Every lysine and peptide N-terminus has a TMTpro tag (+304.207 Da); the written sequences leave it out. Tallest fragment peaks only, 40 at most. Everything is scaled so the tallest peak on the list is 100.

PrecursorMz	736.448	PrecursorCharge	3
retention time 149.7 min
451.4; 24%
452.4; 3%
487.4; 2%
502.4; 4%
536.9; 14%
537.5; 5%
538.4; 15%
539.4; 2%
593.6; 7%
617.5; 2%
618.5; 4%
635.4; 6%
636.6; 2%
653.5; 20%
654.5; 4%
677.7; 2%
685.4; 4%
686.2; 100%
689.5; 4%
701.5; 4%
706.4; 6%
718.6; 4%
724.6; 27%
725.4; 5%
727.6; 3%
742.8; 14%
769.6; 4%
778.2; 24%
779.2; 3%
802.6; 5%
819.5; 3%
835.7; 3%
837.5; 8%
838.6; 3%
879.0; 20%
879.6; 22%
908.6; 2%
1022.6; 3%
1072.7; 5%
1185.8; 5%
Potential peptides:
#1 SLLALGNVINALADSK, 0.99
Modifications: only the fixed ones
Calculated mass: 2206.3182 Da
Intensity explained: 84%
Protein's organism: Homo sapiens
Precursor neutral mass: 2206.322 Da
Order not shown by the fragments: S1-L3, G6-V8, N10-A11
Fragment ions:
m/z 686.2: b11^2
m/z 724.6: y4
m/z 451.4: y1
m/z 778.2: b13^2
m/z 653.5: y3
m/z 879.0: b15^2
m/z 538.4: y2
m/z 536.9: b8^2
m/z 742.8: b12^2
m/z 837.5: y5
m/z 593.6: b9^2
m/z 706.4: y4-H2O
m/z 635.4: y3-H2O
m/z 725.4: y4+i
m/z 802.6: b5
m/z 1185.8: b9
m/z 1072.7: b8
m/z 689.5: b4
m/z 654.5: y3+i
m/z 618.5: b3
m/z 452.4: y1+i
m/z 838.6: y5+i
m/z 835.7: b14^2
m/z 1022.6: y7
m/z 539.4: y2+i
m/z 636.6: y3-H2O+i

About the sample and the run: The sample was taken from Homo sapiens. HEK293T cells were subjected to Torin1 treatment or withdrawal of single amino acids, and newly synthesized proteins were labelled with azidohomoalanine, enriched on streptavidin and quantified by TMTpro 16plex. Conditions of this sample: strain: HEK293T; material: cultured cells; extract: AHA-labelled newly synthesized proteins, streptavidin enrichment. The enzyme used for digestion was trypsin. Instrument: Orbitrap Fusion Lumos, CID. Low-resolution MS/MS; allow 0.5 m/z on fragment masses.